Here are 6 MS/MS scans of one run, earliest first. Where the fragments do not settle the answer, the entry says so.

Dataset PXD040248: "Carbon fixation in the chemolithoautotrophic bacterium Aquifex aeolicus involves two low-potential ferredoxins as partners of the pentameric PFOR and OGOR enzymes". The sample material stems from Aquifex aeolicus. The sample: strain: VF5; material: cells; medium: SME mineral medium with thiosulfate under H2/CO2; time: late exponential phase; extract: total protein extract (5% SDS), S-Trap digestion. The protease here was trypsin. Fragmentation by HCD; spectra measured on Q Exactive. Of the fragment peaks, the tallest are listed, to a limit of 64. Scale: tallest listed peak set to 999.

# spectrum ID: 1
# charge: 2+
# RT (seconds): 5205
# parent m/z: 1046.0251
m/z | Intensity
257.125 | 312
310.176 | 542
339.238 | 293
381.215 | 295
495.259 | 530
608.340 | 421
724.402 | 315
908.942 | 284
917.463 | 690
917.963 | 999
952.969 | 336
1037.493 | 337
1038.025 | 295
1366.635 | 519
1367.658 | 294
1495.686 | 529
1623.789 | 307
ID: ANAPLKENASDEEIINAYK with an M+1 precursor 0.99
Cleavages seen: 9 of 18; Protein: Acireductone dioxygenase (mtnD, O67785); Protein positions: 39-57; Precursor neutral mass: 2090.036 Da (M+1 peak)
Peak assignments:
| m/z | ion |
|---|---|
| 310.176 | y2+ |
| 381.215 | y3+ |
| 495.259 | y4+ |
| 608.340 | y5+ |
| 1366.635 | y12+ |
| 1495.686 | y13+ |
| 1623.789 | y14+ |
| 917.463 | y16++ |
| 952.969 | y17++ |
| 257.125 | b3+ |
| 724.402 | b7+ |
| 908.942 | y16-NH3++ |
| 339.238 | PLK internal |
| 917.963 | y16++ isotope |

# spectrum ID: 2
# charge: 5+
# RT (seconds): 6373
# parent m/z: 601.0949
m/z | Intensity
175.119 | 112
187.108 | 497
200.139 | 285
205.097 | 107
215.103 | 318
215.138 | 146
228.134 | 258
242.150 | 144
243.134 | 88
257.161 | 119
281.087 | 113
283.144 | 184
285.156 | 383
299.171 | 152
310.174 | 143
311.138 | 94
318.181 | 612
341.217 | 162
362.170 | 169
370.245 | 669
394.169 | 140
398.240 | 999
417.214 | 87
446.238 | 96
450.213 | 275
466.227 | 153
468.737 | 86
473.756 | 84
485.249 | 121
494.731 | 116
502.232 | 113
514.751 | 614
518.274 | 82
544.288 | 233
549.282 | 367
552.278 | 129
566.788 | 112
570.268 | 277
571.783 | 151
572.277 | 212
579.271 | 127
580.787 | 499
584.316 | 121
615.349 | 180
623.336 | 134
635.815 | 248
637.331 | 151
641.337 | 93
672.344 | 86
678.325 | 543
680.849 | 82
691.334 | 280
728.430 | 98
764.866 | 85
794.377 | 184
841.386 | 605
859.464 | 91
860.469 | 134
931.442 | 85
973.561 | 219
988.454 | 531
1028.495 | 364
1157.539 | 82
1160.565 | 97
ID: (fo)-DHLKPQNLEGISNEQIEPHFEAHYK 0.85; alternatively something else 0.15
Cleavages seen: 13 of 24; Protein: Superoxide dismutase [Fe] (sodB, O67470); Protein positions: 10-34; Precursor neutral mass: 3000.438 Da
Peak assignments:
| m/z | ion |
|---|---|
| 310.174 | y2+ |
| 518.274 | y4+ |
| 794.377 | y6+ |
| 931.442 | y7+ |
| 466.227 | y7++ |
| 1028.495 | y8+ |
| 514.751 | y8++ |
| 1157.539 | y9+ |
| 579.271 | y9++ |
| 635.815 | y10++ |
| 281.087 | b2+ |
| 394.169 | b3+ |
| 552.278 | b9++ |
| 1160.565 | b10+ |
| 580.787 | b10++ |
| 637.331 | b11++ |
| 680.849 | b12++ |
| 570.268 | y9-H2O++ |
| 691.334 | y11-NH3++ |
| 571.783 | b10-H2O++ |
| 572.277 | b10-NH3++ |

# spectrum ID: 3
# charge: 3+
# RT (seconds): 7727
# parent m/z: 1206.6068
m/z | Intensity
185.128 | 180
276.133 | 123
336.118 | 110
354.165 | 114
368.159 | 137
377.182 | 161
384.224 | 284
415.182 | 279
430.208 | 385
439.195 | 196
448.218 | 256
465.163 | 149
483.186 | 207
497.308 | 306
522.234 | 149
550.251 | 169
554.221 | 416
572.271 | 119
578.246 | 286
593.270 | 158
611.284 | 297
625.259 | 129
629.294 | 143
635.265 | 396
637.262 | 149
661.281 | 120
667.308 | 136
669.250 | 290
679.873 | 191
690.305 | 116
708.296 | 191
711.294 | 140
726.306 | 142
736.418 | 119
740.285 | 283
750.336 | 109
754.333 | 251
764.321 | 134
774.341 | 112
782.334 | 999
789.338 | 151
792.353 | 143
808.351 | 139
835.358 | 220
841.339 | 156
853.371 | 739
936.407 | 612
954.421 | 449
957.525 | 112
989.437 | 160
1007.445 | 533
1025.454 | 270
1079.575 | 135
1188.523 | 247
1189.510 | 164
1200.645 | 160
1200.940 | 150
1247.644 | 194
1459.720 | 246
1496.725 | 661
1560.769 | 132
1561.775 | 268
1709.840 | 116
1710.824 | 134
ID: AIAQLKPDVEVHGLIGAAENMPDGNAYRPDDVIK with an M+1 precursor 0.60; alternatively something else 0.40
Precursor neutral mass: 3616.799 Da (M+1 peak)
Peak assignments:
| m/z | ion |
|---|---|
| 1247.644 | y11+ |
| 1459.720 | y13+ |
| 1496.725 | y28++ |
| 1560.769 | y29++ |
| 185.128 | b2+ |
| 384.224 | b4+ |
| 497.308 | b5+ |
| 679.873 | b13++ |
| 736.418 | b14++ |
| 1079.575 | b21++ |

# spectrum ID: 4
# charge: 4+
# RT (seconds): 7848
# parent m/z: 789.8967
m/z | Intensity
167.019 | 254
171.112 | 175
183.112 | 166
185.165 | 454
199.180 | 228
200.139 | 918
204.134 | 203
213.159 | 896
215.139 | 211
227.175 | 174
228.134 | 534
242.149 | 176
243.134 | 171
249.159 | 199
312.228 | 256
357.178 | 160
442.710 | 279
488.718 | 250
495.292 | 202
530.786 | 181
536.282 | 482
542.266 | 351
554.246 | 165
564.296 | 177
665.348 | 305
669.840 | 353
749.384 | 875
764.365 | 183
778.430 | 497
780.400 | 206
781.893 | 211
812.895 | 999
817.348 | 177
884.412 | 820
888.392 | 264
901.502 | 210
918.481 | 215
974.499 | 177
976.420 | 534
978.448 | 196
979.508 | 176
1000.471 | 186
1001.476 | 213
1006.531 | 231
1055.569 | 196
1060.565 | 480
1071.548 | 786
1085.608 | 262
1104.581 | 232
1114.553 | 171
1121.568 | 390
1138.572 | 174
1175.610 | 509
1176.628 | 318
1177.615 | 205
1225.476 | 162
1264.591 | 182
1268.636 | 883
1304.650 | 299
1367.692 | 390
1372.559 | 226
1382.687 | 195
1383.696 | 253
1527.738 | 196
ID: NLEAIVYHLSYVEPPETEPPTHYESLK with an M+1 precursor 0.60; alternatively something else 0.40
Precursor neutral mass: 3155.558 Da (M+1 peak)
Peak assignments:
| m/z | ion |
|---|---|
| 974.499 | y8+ |
| 1071.548 | y9+ |
| 536.282 | y9++ |
| 1527.738 | y13+ |
| 764.365 | y13++ |
| 812.895 | y14++ |
| 542.266 | y14+++ |
| 228.134 | b2+ |
| 357.178 | b3+ |
| 200.139 | a2+ |
| 554.246 | PPETE internal |

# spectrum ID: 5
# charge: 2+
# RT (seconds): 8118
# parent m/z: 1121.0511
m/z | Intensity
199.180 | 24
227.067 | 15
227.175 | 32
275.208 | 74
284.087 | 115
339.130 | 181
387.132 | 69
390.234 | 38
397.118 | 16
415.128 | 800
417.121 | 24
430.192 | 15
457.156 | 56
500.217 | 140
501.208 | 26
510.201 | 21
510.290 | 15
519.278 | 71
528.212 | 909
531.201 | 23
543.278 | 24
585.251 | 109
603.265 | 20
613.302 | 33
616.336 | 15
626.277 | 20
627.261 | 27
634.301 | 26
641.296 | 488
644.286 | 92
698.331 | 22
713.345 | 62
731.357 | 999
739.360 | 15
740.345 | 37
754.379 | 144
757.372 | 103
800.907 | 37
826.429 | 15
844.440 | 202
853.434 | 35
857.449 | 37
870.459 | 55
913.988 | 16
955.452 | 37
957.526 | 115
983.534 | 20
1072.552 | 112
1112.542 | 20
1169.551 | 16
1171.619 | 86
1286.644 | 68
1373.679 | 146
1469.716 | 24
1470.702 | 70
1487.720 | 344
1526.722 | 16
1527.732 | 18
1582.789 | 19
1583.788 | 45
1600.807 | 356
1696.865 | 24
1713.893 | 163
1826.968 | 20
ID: EN(-nh3)GMIIINSDVDIIPDEDKK 0.70; alternatively something else 0.30
Precursor neutral mass: 2240.088 Da
Peak assignments:
| m/z | ion |
|---|---|
| 275.208 | y2+ |
| 390.234 | y3+ |
| 519.278 | y4+ |
| 634.301 | y5+ |
| 731.357 | y6+ |
| 844.440 | y7+ |
| 957.526 | y8+ |
| 1072.552 | y9+ |
| 1171.619 | y10+ |
| 1286.644 | y11+ |
| 1373.679 | y12+ |
| 1487.720 | y13+ |
| 1600.807 | y14+ |
| 800.907 | y14++ |
| 1713.893 | y15+ |
| 857.449 | y15++ |
| 1826.968 | y16+ |
| 913.988 | y16++ |
| 227.067 | b2+ |
| 284.087 | b3+ |
| 415.128 | b4+ |
| 528.212 | b5+ |
| 641.296 | b6+ |
| 754.379 | b7+ |
| 955.452 | b9+ |
| 1169.551 | b11+ |
| 713.345 | y6-H2O+ |
| 826.429 | y7-H2O+ |
| 1469.716 | y13-H2O+ |
| 1470.702 | y13-NH3+ |
| 1582.789 | y14-H2O+ |
| 1583.788 | y14-NH3+ |
| 1696.865 | y15-NH3+ |
| 397.118 | b4-H2O+ |
| 510.201 | b5-H2O+ |
| 387.132 | a4+ |
| 500.217 | a5+ |
| 613.302 | a6+ |
| 1112.542 | parent-NH3++ |
| 199.180 | II-CO internal |
| 227.175 | II internal |
| 430.192 | INSD internal |
| 457.156 | PDED internal |
| 585.251 | PDEDK internal |

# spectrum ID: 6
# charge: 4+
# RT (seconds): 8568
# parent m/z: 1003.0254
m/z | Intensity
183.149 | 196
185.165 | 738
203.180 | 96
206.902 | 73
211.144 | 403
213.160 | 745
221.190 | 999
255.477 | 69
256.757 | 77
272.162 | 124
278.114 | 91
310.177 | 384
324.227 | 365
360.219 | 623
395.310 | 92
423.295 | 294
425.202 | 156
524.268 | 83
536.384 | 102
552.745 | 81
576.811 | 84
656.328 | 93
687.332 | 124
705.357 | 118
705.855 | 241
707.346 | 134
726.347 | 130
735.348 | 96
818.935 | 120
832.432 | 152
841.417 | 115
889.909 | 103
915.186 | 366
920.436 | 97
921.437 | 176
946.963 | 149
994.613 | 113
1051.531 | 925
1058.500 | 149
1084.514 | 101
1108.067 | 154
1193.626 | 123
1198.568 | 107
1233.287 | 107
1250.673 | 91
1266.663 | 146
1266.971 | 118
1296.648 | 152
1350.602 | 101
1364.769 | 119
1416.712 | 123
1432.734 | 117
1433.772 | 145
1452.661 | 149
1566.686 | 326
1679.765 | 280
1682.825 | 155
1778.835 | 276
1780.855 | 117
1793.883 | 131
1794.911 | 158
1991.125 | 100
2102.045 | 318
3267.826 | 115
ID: LVVN(deam)GLDAHNVYNLTGLIPLIVIDTYEHAYYVDYK 0.70; alternatively LVVNGLDAHN(deam)VYNLTGLIPLIVIDTYEHAYYVDYK 0.15; alternatively something else 0.15
Protein: Superoxide dismutase [Fe] (sodB, O67470); Protein positions: 141-175; Precursor neutral mass: 4008.072 Da
Peak assignments, taking the likeliest candidate:
| m/z | ion |
|---|---|
| 310.177 | y2+ |
| 425.202 | y3+ |
| 524.268 | y4+ |
| 687.332 | y5+ |
| 921.437 | y7+ |
| 1058.500 | y8+ |
| 1350.602 | y10+ |
| 1566.686 | y12+ |
| 1679.765 | y13+ |
| 1778.835 | y14+ |
| 889.909 | y14++ |
| 2102.045 | y17+ |
| 1051.531 | y17++ |
| 1108.067 | y18++ |
| 1233.287 | y32+++ |
| 213.160 | b2+ |
| 1296.648 | b12+ |
| 705.855 | b13++ |
| 841.417 | b16++ |
| 1794.911 | b17+ |
| 832.432 | b16-H2O++ |
| 185.165 | a2+ |
| 183.149 | IP-CO internal |
| 211.144 | IP internal |
| 272.162 | LTG internal |
| 278.114 | YN internal |
| 324.227 | LIP internal |
| 423.295 | PLIV internal |
| 536.384 | PLIVI internal |